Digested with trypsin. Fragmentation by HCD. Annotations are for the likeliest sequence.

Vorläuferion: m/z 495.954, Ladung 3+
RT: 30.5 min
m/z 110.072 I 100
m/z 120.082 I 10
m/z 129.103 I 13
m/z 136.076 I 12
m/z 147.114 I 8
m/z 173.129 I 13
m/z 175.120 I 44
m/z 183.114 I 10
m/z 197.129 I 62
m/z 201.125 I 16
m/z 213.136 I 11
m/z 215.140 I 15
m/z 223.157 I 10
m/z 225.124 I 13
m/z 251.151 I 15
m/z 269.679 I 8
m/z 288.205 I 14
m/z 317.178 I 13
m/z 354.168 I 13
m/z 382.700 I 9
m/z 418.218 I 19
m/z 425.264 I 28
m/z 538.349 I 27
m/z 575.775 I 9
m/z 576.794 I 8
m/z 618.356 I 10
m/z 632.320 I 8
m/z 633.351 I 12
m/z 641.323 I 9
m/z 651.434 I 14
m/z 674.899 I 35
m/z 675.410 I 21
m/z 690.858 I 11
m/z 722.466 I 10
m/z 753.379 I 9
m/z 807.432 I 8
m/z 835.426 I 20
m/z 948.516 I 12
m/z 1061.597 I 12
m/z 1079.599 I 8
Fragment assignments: 110.072 [imm H], 175.120 [y1], 674.899 [y11^2+], 425.264 [y3], 538.349 [y4], 835.426 [b7], 418.218 [b7^2+], 251.151 [b2], 288.205 [y2], 651.434 [y5], 317.178 [b5^2+], 633.351 [b5], 1061.597 [b9], 948.516 [b8], 213.136 [y3^2+], 722.466 [y6], 618.356 [y10^2+], 223.157 [a2], 382.700 [b6^2+], 269.679 [y4^2+], 807.432 [a7], 1079.599 [y9]
Rank 1: HLRPEMALLHLR
Posterior probability: 0.99
Formula: C66H112N22O15S | Matched intensity: 63%